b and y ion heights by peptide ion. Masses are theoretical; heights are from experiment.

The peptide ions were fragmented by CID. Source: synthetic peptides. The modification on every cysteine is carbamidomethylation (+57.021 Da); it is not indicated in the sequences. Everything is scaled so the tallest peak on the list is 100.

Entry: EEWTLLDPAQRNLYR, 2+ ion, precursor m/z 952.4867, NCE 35
338.182	1	y(2)
445.172	1	b(3)
509.283	100	y(8)^2
546.219	2	b(4)
565.309	3	y(4)
566.797	2	y(9)^2
623.339	4	y(10)^2
659.304	5	b(5)
679.881	3	y(11)^2
721.410	1	y(5)
730.404	1	y(12)^2
772.388	4	b(6)
823.444	25	y(13)^2
887.415	16	b(7)
920.506	1	y(7)
1017.559	84	y(8)
1132.586	1	y(9)
1729.854	2	b(14)

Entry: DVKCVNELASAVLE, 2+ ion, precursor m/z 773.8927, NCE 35
261.145	19	y(2)
343.198	6	b(3)
360.213	7	y(3)
431.250	6	y(4)
503.228	6	b(4)
515.255	20	b(9)^2
518.282	16	y(5)
558.771	7	b(10)^2
589.319	16	y(6)
594.290	29	b(11)^2
602.297	13	b(5)
643.824	100	b(12)^2
666.845	17	y(12)^2
700.366	73	b(13)^2
702.403	26	y(7)
716.340	27	b(6)
831.446	9	y(8)
845.382	16	b(7)
945.489	19	y(9)
958.466	19	b(8)
1029.503	31	b(9)
1044.557	6	y(10)
1116.535	10	b(10)
1187.573	21	b(11)
1204.588	7	y(11)
1286.641	40	b(12)

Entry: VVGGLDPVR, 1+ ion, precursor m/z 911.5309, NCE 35
371.240	100	y(3)
541.298	3	b(6)
638.351	1	b(7)
656.373	1	y(6)
713.394	3	y(7)
737.419	3	b(8)